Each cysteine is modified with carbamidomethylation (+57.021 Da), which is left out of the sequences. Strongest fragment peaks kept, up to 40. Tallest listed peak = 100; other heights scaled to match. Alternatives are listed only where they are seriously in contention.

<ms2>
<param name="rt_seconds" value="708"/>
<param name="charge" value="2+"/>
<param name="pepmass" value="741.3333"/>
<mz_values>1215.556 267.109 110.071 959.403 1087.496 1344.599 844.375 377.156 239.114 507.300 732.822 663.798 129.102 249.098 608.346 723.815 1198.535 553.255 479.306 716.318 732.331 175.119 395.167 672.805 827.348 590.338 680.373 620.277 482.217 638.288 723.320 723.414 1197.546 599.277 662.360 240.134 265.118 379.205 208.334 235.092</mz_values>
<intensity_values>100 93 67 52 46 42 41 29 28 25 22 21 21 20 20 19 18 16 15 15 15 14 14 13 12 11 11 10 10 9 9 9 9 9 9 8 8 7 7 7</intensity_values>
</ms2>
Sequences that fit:
#1 HEQKDQYAFCR [99%]
Modifications: only the fixed ones
Calculated mass: 1480.6517 Da
Precursor mass error: +0.2 ppm
Explained intensity: 80%
Backbone bonds with an ion: 9 of 10
Source protein: Triadin (TRDN, Q13061)
Peak labels:
1215.56  y9
267.11  b2
110.07  imm(H)
959.40  y7
1087.50  y8
1344.60  y10
844.38  y6
377.16  b3-H2O
239.11  a2
732.82  parent-NH3^2
663.80  y10-H2O^2
249.10  b2-H2O
1198.54  y9-NH3
553.26  y4
716.32  y5
732.33  parent-H2O^2
175.12  y1
395.17  b3
672.81  y10^2
827.35  y6-NH3
620.28  b5-H2O
482.22  y3
638.29  b5
1197.55  y9-H2O
599.28  y9-H2O^2

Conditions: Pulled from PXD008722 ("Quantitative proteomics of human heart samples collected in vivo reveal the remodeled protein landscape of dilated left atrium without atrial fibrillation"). Organism: Homo sapiens. Digestion: trypsin. Instrument and fragmentation method: Q Exactive, HCD.